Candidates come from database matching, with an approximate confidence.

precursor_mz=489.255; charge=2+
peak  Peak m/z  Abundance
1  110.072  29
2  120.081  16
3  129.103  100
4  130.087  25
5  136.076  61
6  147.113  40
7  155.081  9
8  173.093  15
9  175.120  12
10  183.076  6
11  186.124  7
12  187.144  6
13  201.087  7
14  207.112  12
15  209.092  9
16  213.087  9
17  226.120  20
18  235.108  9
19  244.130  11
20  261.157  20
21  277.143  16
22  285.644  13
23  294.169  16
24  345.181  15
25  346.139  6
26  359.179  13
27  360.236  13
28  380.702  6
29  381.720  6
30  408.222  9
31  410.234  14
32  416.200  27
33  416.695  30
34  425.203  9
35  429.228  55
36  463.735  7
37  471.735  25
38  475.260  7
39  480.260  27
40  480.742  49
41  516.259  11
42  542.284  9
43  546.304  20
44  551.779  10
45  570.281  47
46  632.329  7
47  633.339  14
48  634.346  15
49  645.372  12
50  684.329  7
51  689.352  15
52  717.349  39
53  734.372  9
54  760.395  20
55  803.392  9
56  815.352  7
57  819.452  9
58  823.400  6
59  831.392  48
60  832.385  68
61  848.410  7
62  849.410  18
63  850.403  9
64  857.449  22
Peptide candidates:
1. HRFEFNK [98%]
Modifications: none | Calculated mass: 976.4879 Da | Bonds covered: 4 of 6 | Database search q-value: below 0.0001 | Order not shown by the fragments: H1-R2, F3-E4
Peak identities: imm(H) at 110.072 | imm(F) at 120.081 | y1-H2O+ at 129.103 | y1-NH3+ at 130.087 | y1+ at 147.113 | y2-NH3+ at 244.130 | y2+ at 261.157 | b2-NH3+ at 277.143 | b4++ at 285.644 | b2+ at 294.169 | b5++ at 359.179 | y3+ at 408.222 | b6++ at 416.200 | precursor-NH3++ at 480.742 | a4+ at 542.284 | b4+ at 570.281 | a5+ at 689.352 | b5+ at 717.349 | a6+ at 803.392 | b6+ at 831.392
Probably mixed in: EAYASSPDVADKGR, 3+, precursor 489.24. Ions: y1+ at 175.120 | b2+ at 201.087 | y3+ at 360.236 | y5+ at 546.304 | y6+ at 645.372 | y7+ at 760.395 | y8+ at 857.449

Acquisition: The study covers Nitratidesulfovibrio vulgaris str. Hildenborough and Methanococcus maripaludis S2. Sample details: material: whole cells; medium: CCMA medium, anaerobic, 37 °C; time: stationary phase. Peptides were generated by digestion with trypsin. Acquisition details: instrument Orbitrap Exploris 480, fragmentation HCD.